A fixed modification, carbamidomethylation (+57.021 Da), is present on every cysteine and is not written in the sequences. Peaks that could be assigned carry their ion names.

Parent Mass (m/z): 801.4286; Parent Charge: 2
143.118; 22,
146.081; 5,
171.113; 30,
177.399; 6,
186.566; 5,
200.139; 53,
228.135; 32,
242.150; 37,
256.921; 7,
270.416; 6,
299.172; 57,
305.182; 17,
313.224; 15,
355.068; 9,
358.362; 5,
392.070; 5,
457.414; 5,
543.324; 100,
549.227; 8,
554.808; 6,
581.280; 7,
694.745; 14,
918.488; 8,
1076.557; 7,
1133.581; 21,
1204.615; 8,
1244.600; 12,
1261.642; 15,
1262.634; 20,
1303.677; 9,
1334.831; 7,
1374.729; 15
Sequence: no confident match
Precursor neutral mass: 1600.843 Da

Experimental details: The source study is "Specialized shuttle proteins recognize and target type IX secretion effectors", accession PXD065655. The biological material was derived from Flavobacterium johnsoniae. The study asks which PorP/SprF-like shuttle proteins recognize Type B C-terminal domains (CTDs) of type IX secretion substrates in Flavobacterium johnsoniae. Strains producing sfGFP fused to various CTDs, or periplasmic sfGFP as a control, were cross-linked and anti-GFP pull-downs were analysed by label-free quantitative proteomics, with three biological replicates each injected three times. Proteolysis was carried out with trypsin. The spectra were recorded on Q Exactive Plus. Fragments with a clear isotope pattern were recalculated as singly charged ions.